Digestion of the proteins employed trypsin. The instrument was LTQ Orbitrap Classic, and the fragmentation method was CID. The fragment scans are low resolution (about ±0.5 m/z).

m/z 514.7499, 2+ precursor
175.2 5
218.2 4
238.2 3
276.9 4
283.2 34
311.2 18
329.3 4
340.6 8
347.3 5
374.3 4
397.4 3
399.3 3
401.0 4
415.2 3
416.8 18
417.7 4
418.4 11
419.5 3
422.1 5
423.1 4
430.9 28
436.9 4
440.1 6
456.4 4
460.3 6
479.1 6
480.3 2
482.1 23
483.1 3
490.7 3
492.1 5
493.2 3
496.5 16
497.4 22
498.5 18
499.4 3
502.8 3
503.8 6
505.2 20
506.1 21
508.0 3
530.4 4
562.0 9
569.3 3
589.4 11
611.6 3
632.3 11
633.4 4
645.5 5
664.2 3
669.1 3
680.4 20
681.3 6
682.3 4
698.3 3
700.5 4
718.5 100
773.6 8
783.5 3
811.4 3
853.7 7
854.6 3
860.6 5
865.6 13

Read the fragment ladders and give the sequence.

Converting the precursor at m/z 514.7499 (2+) to neutral mass gives 1027.485 Da.

y series from the C-terminal end, starting value H2O + H+ (19.018):
y2 218.2: +199.2 = maybe A + K/Q; order not shown
y3 347.3: +129.1 = E
y4 460.3: +113.0 = L/I
y5 589.4: +129.1 = E
y6 718.5: +129.1 = E
y7 865.6: +147.1 = F
Between the last y ion and the whole peptide (MH+): 162.9 = Y

The b series goes from the N-terminus, and its starting value is a proton (1.007):
b2 311.2: +310.2 = maybe F + Y, or M(+15.99) + Y; order not shown
b4 569.3: +258.1 = maybe E + E
b6 811.4: +242.1 = maybe E + L/I, or K/Q + N; order not shown
Going from the last b ion to the whole peptide (MH+ minus water): 199.1 = maybe A + K/Q; order not shown

These steps get as far as YFEELE<199.2>, leaving the gaps open. L stands for leucine or isoleucine, which have the same mass.

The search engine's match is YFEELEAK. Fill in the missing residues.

199.2: AK, 199.132 by calculation
Calculated mass 1027.486 Da; observed 1027.485 Da.

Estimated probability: 0.99
Matched peaks: 218.2 y2, 347.3 y3, 460.3 y4, 589.4 y5, 718.5 y6, 865.6 y7, 311.2 b2, 569.3 b4, 811.4 b6, 329.3 y3-H2O, 283.2 a2, 783.5 a6, 506.1 precursor-H2O++